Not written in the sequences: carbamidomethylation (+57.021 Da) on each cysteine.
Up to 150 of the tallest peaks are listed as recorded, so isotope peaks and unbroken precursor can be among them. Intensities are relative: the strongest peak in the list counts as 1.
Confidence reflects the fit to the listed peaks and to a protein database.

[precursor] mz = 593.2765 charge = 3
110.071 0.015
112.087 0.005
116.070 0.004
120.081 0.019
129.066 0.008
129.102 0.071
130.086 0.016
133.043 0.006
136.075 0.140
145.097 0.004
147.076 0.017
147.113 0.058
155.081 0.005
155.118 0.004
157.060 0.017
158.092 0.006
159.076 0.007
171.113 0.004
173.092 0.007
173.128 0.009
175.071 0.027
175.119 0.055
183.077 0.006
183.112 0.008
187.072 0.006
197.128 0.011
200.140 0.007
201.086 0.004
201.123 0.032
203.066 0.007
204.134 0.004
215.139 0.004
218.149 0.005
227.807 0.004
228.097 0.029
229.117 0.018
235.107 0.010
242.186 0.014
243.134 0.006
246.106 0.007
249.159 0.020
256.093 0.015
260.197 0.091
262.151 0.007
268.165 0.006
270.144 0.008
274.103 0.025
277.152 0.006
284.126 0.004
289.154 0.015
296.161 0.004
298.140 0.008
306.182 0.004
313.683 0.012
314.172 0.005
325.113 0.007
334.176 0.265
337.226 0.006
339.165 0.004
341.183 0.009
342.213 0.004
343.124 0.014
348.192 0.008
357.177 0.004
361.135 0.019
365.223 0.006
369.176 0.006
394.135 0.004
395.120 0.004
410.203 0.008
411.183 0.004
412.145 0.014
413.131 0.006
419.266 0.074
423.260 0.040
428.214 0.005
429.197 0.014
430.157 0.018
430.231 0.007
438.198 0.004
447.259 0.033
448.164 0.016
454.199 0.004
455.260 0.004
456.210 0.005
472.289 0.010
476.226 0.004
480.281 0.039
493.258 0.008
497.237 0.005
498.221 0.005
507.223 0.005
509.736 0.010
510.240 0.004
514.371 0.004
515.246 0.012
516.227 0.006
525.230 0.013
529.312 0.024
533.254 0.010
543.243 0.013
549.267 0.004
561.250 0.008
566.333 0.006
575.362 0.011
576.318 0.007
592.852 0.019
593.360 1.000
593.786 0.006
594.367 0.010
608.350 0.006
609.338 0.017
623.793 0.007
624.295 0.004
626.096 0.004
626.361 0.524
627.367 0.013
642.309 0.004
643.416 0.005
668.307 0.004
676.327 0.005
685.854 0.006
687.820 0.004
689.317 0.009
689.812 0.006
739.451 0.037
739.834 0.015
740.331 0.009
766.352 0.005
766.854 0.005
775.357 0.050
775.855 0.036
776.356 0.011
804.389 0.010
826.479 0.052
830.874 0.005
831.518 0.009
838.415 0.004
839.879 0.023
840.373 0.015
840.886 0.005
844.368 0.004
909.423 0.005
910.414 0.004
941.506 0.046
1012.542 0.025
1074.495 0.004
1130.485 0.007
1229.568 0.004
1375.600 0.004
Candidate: VEATMVEQREEWDR
Match confidence: 0.90
Theoretical neutral mass: 1776.8101 Da; Order not shown by the fragments: V6-E7, Q8-E11, W12-D13
Annotated peaks: 112.087 (R-NH3 immonium) | 158.092 (y1-NH3) | 175.119 (y1) | 201.123 (a2) | 229.117 (b2) | 476.226 (y3) | 509.736 (y7++) | 510.240 (y7++ M+1) | 623.793 (y9++) | 624.295 (y9++ M+1) | 689.317 (y10++) | 739.834 (y11++) | 740.331 (y11++ M+1) | 766.352 (y12-H2O++) | 766.854 (y12-H2O++ M+1) | 775.357 (y12++) | 775.855 (y12++ M+1) | 776.356 (y12++ M+2) | 830.874 (y13-H2O++) | 839.879 (y13++) | 1130.485 (y8-NH3) | 1229.568 (y9-NH3)
Probable co-eluting peptide: SSADSLPGPISR, charge 2, m/z 593.81; its peaks: 175.071 (b2) | 246.106 (b3) | 262.151 (y2) | 361.135 (b4) | 448.164 (b5) | 472.289 (y4) | 529.312 (y5) | 561.250 (b6) | 626.361 (y6) | 826.479 (y8) | 941.506 (y9) | 1012.542 (y10)

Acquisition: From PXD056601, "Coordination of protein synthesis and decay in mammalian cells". Material from Mus musculus was analysed. Proteolysis: trypsin. MS instrument: Orbitrap Exploris 480 | fragmentation: HCD.